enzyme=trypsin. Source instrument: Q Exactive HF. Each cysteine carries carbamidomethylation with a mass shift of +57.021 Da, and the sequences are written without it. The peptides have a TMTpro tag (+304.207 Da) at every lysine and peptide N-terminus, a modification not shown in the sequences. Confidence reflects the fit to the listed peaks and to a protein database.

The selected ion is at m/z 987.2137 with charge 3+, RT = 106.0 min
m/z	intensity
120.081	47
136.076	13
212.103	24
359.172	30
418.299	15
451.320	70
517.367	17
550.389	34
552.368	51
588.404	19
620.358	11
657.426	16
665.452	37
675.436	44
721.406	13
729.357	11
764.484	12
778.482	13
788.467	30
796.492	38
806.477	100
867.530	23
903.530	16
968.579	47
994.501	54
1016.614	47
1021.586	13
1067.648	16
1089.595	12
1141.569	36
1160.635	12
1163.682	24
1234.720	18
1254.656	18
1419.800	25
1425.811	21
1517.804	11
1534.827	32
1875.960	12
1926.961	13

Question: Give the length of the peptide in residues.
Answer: The peptide is 22 residues long.

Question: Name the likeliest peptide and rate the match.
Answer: LVASMPLFANADPNFVTAMLTK
P(correct): 0.99
Could also be: nothing close

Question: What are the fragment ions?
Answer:
| m/z | ion |
|---|---|
| 806.477 | b5 |
| 451.320 | y1 |
| 552.368 | y2 |
| 1016.614 | b7 |
| 968.579 | y6 |
| 120.081 | imm. F |
| 675.436 | b4 |
| 796.492 | y4 |
| 665.452 | y3 |
| 1534.827 | b12 |
| 788.467 | b5-H2O |
| 359.172 | internal PNF |
| 1419.800 | b11 |
| 212.103 | internal PN |
| 1163.682 | b8 |
| 867.530 | y5 |
| 1425.811 | y10 |
| 588.404 | b3 |
| 1234.720 | b9 |
| 517.367 | b2 |
| 1067.648 | y7 |
| 903.530 | b6 |
| 657.426 | b4-H2O |
| 418.299 | b1 |
| 778.482 | y4-H2O |
| 1875.960 | b15-NH3 |
| 1517.804 | b12-NH3 |